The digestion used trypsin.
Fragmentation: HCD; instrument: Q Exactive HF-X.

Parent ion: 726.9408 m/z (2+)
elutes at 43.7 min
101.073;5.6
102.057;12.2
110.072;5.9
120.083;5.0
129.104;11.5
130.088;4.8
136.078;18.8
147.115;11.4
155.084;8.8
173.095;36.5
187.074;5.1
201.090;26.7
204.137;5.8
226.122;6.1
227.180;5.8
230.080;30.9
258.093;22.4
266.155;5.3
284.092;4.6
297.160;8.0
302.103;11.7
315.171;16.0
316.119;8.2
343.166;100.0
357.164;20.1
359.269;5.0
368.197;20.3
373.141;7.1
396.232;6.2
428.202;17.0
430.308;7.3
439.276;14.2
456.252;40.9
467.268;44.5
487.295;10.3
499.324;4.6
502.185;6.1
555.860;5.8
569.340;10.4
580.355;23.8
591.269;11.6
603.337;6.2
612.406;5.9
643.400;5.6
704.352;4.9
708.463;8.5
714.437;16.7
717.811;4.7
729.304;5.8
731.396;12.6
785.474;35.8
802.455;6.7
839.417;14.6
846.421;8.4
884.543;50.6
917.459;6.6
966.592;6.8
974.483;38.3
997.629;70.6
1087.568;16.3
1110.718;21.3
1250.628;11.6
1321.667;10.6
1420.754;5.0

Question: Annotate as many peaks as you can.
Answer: 147.115: y1 +K, 204.137: y2 +G, 487.295: y5 +PSV, 643.400: y6 +R, 714.437: y7 +A, 785.474: y8 +A, 884.543: y9 +V, 997.629: y10 +I, 499.324: y10^2+, 1110.718: y11 +I, 555.860: y11^2+, 612.406: y12^2+ +L, 230.080: b2 +ND, 343.166: b3 +L, 456.252: b4 +I, 569.340: b5 +I, 966.592: b9, 129.104: y1-H2O, 130.088: y1-NH3, 315.171: a3, 227.180: int LI

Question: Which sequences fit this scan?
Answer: NDLIIVAARPSVGK
Estimated probability: 99%
Another precursor seems to contribute: AEDGEPC[Carbamidomethyl]VAYIGADGAGHYVK, 3+, precursor 727.01. Ions: 201.090: b2, 316.119: b3, 373.141: b4, 502.185: b5, 603.337: y5, 731.396: y7, 846.421: y8, 917.459: y9, 974.483: y10, 1087.568: y11, 1250.628: y12, 1321.667: y13